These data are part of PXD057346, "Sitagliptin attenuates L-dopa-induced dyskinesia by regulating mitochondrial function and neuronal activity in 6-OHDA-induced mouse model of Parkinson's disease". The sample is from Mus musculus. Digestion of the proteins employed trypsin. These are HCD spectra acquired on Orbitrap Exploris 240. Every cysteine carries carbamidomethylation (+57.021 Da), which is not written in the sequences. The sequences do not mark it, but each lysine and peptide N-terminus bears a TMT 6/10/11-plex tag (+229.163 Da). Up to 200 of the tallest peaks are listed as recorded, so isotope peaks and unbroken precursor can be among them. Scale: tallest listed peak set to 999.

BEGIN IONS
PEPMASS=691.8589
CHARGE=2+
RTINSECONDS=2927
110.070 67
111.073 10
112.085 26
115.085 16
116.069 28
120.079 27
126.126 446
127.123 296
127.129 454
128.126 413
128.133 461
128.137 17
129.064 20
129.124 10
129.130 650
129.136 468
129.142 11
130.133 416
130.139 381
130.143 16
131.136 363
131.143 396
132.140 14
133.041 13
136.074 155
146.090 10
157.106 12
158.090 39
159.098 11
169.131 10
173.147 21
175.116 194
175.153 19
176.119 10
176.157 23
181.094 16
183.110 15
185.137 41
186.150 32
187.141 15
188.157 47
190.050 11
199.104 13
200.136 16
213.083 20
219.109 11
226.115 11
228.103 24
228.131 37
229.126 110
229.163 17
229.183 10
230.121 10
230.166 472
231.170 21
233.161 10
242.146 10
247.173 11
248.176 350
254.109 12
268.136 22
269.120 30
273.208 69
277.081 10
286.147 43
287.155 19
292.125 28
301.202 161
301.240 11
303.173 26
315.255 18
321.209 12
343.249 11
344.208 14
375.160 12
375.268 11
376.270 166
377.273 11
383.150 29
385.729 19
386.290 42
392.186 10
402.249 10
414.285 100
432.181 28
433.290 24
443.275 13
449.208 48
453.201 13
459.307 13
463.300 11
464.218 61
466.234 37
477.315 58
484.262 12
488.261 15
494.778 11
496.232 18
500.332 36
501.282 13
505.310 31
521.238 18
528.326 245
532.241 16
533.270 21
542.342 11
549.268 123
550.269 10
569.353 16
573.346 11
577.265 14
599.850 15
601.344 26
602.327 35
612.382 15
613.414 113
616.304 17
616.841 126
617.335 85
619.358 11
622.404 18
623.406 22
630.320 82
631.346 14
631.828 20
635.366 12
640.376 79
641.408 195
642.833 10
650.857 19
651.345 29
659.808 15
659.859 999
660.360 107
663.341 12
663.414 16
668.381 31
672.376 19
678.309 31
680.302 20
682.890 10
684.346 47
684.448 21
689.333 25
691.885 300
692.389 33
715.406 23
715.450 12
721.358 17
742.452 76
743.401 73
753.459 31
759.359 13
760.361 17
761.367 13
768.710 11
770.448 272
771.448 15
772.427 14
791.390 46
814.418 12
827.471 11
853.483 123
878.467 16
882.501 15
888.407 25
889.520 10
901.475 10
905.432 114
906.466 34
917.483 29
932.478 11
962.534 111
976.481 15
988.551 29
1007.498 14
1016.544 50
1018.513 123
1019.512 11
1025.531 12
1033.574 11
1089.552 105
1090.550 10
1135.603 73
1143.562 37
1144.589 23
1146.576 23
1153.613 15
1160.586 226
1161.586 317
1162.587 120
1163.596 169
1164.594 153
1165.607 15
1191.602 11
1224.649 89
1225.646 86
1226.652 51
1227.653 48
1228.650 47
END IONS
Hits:
1. AINIEM[+15.9949]YQR | 0.99
Modifications: oxidation on M6
Formula: C57[13C]4H100N15[15N]O18S
Error: -14.0 ppm
Organism: Mus musculus
Observed mass: 1381.703 Da
Order taken from the database: none
Peak identities: 175.116: y1, 303.173: y2, 466.234: y3, 301.202: b1, 414.285: b2, 528.326: b3, 641.408: b4, 770.448: b5, 917.483: b6, 157.106: y1-H2O, 158.090: y1-NH3, 286.147: y2-NH3, 449.208: y3-NH3, 549.268: y4-CH4SO, 678.309: y5-CH4SO, 791.390: y6-CH4SO, 905.432: y7-CH4SO, 1018.513: y8-CH4SO, 853.483: b6-CH4SO, 1016.544: b7-CH4SO, 273.208: a1, 386.290: a2, 500.332: a3, 613.414: a4, 742.452: a5, 659.859: precursor-CH4SO++, 112.085: imm(R-NH3), 136.074: imm(Y), 230.166: whole tag, 126.126: reporter, 127.123: reporter, 127.129: reporter, 128.126: reporter, 128.133: reporter, 128.137: reporter, 129.130: reporter, 129.136: reporter, 129.142: reporter, 130.133: reporter, 130.139: reporter, 130.143: reporter, 131.136: reporter, 131.143: reporter, 132.140: reporter isotope, 176.119: y1 isotope, 231.170: whole tag isotope, 550.269: y4-CH4SO isotope, 660.360: precursor-CH4SO++ isotope, 771.448: b5 isotope, 1019.512: y8-CH4SO isotope